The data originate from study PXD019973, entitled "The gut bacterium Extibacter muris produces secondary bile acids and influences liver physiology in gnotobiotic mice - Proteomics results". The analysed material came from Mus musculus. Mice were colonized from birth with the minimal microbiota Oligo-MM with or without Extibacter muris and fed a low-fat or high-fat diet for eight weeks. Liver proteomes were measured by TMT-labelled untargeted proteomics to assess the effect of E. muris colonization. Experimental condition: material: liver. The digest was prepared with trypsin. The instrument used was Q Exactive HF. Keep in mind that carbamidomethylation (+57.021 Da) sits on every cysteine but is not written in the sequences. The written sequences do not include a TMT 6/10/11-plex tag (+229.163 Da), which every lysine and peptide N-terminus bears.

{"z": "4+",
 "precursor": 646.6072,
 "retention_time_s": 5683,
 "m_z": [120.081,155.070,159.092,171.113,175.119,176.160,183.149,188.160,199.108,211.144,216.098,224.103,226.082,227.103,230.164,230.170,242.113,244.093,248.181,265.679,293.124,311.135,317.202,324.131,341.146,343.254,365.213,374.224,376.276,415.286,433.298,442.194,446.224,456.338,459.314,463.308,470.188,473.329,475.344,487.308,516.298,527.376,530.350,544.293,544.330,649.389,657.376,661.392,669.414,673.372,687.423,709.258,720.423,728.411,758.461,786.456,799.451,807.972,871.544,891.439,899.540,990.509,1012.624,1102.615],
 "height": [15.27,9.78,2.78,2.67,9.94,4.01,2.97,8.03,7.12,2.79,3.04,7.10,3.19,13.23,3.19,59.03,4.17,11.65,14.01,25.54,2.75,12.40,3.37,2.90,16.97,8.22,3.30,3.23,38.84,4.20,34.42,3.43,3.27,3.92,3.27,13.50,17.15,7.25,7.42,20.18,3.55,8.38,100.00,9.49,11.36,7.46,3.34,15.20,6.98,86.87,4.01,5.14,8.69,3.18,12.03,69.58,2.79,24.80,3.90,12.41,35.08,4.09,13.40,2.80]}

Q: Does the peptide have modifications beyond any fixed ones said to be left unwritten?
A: No, none.

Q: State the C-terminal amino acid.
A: Lysine, i.e. K.

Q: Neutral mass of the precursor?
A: A neutral mass of 2582.400 Da follows from (m/z − 1.00728) × 4.

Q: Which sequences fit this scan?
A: SGLGELILPENEPGSSIMPGK
How sure: firm, 99%

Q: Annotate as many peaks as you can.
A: 171.113 = internal-GL, 183.149 = internal-LP-CO, 199.108 = internal-PE-CO, 211.144 = internal-LP, 216.098 = internal-EN-CO, 224.103 = internal-PGS-H2O, 226.082 = internal-EN-H2O, 227.103 = internal-PE, 230.170 = cleaved tag, 242.113 = internal-PGS, 244.093 = internal-EN, 265.679 = y3++, 317.202 = b1, 341.146 = internal-PEN, 374.224 = b2, 376.276 = y1, 415.286 = y2-H2O, 433.298 = y2, 459.314 = a3, 470.188 = internal-PENE, 487.308 = b3, 530.350 = y3, 544.330 = b4, 661.392 = y4, 673.372 = b5, 758.461 = a6, 786.456 = b6, 871.544 = a7, 899.540 = b7, 1012.624 = b8, 1102.615 = y9

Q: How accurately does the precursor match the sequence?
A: The mass error is -1.3 ppm, as the calculated m/z is 646.6081.